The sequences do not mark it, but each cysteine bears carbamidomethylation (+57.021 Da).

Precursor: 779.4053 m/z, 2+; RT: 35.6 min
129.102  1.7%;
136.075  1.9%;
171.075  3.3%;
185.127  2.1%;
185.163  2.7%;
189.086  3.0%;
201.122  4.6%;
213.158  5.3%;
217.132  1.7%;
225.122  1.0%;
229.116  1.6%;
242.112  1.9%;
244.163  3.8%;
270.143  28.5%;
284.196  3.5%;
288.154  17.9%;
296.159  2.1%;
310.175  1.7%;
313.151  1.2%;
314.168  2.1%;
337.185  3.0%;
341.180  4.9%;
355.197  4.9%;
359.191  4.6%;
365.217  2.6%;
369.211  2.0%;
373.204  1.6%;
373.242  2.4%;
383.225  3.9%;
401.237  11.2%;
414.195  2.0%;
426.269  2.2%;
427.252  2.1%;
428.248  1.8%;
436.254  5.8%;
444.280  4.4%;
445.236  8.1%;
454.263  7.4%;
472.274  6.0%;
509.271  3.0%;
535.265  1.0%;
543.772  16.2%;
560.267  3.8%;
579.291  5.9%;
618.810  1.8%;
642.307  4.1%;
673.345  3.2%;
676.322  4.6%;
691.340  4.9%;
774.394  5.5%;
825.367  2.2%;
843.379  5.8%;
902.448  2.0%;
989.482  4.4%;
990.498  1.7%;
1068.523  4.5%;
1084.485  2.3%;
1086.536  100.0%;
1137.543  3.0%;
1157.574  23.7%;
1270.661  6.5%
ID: STVLAPSQTLDSNPK - almost certain
Modified residues: none
Mass error: -5.5 ppm
Backbone bonds with an ion: 11 of 14
Precursor neutral mass: 1556.796 Da
Peaks accounted for:
129.102 y1-18
171.075 b2-18
185.127 int LA
185.163 int VL-28
189.086 b2
201.122 int TV
213.158 int VL
229.116 int LD
244.163 y2
270.143 b3-18
284.196 int VLA
288.154 b3
313.151 int PSQ
341.180 y3-17
369.211 int LAPS
373.242 a4
383.225 b4-18
401.237 b4
414.195 int PSQT
444.280 a5
445.236 y4
454.263 b5-18
472.274 b5
543.772 y10(2+)
560.267 y5
579.291 y11(2+)
642.307 int PSQTLD
673.345 y6
774.394 y7
902.448 y8
989.482 y9
1068.523 y10-18
1086.536 y10
1157.574 y11
1270.661 y12

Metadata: Organism of origin: Homo sapiens. Ion dissociation was performed by HCD.